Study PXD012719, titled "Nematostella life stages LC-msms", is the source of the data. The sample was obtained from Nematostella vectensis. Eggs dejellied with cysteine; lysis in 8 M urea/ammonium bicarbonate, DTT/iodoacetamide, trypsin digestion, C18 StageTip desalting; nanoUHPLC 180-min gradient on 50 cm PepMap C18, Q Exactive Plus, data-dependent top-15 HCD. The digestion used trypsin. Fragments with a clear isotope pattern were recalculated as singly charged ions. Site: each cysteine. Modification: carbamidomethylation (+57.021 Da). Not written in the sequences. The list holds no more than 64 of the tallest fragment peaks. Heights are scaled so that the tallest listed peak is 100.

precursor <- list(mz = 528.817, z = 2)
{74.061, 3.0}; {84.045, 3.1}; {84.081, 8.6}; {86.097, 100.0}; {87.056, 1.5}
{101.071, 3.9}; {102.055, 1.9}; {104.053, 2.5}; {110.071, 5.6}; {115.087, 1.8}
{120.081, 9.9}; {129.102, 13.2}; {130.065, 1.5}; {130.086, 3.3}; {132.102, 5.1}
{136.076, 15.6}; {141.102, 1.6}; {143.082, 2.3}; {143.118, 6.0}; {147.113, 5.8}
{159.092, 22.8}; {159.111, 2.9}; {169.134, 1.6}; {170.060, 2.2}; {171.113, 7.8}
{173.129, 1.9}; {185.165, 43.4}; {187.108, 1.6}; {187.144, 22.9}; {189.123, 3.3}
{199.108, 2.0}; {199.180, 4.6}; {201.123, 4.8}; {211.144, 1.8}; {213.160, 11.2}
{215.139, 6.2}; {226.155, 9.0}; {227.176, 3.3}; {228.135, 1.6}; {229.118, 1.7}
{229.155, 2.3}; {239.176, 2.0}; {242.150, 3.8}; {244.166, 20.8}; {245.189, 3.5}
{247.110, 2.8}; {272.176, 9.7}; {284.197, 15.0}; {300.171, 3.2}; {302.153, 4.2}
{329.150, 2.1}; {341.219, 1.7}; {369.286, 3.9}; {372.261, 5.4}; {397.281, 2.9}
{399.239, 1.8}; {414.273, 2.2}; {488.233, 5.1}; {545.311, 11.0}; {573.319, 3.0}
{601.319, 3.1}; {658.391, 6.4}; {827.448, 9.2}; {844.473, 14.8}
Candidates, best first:
  LVWIMGLPK - 99%
Mods: none
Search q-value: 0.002
Protein: Probable ATP-dependent RNA helicase DDX23 (NEMVEDRAFT_v1g228991, A7RYA5)
Position in protein: 409-417
Observed mass: 1055.619 Da
Peptide ends: one end was not made by the enzyme
Residues the ladder does not order: L1-V2, G6-L7
Annotated peaks:
147.113	y1
244.166	y2
414.273	y4
545.311	y5
658.391	y6
844.473	y7
213.160	b2
399.239	b3
129.102	y1-H2O
130.086	y1-NH3
226.155	y2-H2O
827.448	y7-NH3
185.165	a2
143.118	internal-GL-CO
171.113	internal-GL
211.144	internal-LP
272.176	internal-WI-CO
300.171	internal-WI
302.153	internal-IMG
488.233	internal-WIMG
84.081	immonium K-NH3
86.097	immonium L/I
104.053	immonium M
159.092	immonium W